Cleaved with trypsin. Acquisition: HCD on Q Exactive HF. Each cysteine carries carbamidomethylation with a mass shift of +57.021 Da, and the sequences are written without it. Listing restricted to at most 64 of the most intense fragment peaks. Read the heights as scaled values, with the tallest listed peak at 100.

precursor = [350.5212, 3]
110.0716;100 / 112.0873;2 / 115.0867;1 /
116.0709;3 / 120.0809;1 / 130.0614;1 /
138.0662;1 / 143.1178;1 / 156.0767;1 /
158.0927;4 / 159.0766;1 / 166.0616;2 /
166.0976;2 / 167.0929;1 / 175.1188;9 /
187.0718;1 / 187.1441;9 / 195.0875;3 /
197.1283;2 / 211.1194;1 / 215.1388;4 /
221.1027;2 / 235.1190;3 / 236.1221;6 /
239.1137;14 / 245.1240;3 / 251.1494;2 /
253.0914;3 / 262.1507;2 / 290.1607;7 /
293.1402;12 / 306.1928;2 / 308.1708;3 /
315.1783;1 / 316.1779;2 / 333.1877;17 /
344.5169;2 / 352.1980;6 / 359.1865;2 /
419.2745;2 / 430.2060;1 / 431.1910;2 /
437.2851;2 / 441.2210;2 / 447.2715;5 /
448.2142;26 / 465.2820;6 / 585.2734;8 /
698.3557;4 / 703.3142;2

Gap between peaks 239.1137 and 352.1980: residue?
gap=113.0843; residue=leucine or isoleucine (L/I); residue mass=113.0841

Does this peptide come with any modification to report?
No, none.

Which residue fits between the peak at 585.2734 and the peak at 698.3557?
gap=113.0823; residue=leucine or isoleucine (L/I); residue mass=113.0841

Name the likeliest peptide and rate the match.
HTLLHDASR
Est. probability: 99%

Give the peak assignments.
110.0716 imm(H), 112.0873 imm(R-NH3), 158.0927 y1-NH3, 159.0766 internal-AS, 175.1188 y1, 187.0718 internal-DA, 187.1441 internal-TL-CO, 197.1283 internal-TL-H2O, 211.1194 a2, 215.1388 internal-TL, 221.1027 b2-H2O, 239.1137 b2, 245.1240 y2-NH3, 251.1494 internal-LH, 253.0914 internal-HD, 262.1507 y2, 293.1402 y5^2+, 315.1783 y3-H2O, 333.1877 y3, 344.5169 precursor-H2O^3+, 352.1980 b3, 359.1865 b6^2+, 430.2060 y4-H2O, 431.1910 y4-NH3, 437.2851 a4, 447.2715 b4-H2O, 448.2142 y4, 465.2820 b4, 585.2734 y5, 698.3557 y6